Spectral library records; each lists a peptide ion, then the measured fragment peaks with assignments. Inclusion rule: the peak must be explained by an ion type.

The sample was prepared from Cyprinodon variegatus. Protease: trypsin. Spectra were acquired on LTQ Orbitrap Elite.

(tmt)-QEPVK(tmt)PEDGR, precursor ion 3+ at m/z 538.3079
158.093	12% [y1-NH3]
175.119	25% [y1]
215.114	6% [y2-NH3]
230.170	84% [intact tag]
232.140	100% [y2]
330.234	11% [a1]
347.168	10% [y3]
358.229	25% [b1]
459.277	9% [a2]
487.272	35% [b2]
554.385	7% [internal-PVK(tmt)]
556.236	6% [y5-NH3]
573.262	25% [y5]
655.397	6% [a4]
683.391	9% [b4]
895.505	5% [internal-PVK(tmt)PED]
1012.656	19% [a5]
1040.650	28% [b5]
1126.645	50% [y8]
1255.688	14% [y9]
1381.773	26% [b8]
Confidence: very high, 99%

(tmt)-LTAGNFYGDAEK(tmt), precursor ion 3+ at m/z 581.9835
120.081	67% [Imm-F]
136.076	78% [Imm-Y]
230.170	43% [intact tag]
315.260	4% [a1]
343.255	10% [b1]
376.276	35% [y1]
444.303	13% [b2]
487.307	3% [y2-H2O]
487.345	3% [a3]
505.319	22% [y2]
515.339	20% [b3]
572.361	38% [b4]
576.355	16% [y3]
658.409	24% [a5]
686.403	100% [b5]
691.380	8% [y4]
748.404	37% [y5]
805.478	22% [a6]
833.472	22% [b6]
911.468	6% [y6]
Confidence: very high, 99%

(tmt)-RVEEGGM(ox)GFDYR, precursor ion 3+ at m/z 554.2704
102.055	10% [Imm-E]
120.081	22% [Imm-F]
136.076	21% [Imm-Y]
158.092	12% [y1-NH3]
175.119	36% [y1]
193.640	5% [b1 2+]
307.695	13% [b3 2+]
321.156	15% [y2-NH3]
338.183	100% [y2]
429.240	15% [b6 2+]
453.209	7% [y3]
468.313	12% [b2-NH3]
597.357	10% [b3-NH3]
657.299	20% [y5]
797.357	4% [y7-CH4SO]
829.468	4% [a6]
840.443	8% [b6-NH3]
854.376	5% [y8-CH4SO]
857.465	5% [b6]
997.532	7% [b8-CH4SO]
1259.620	27% [b10-CH4SO]
Confidence: very high, 99%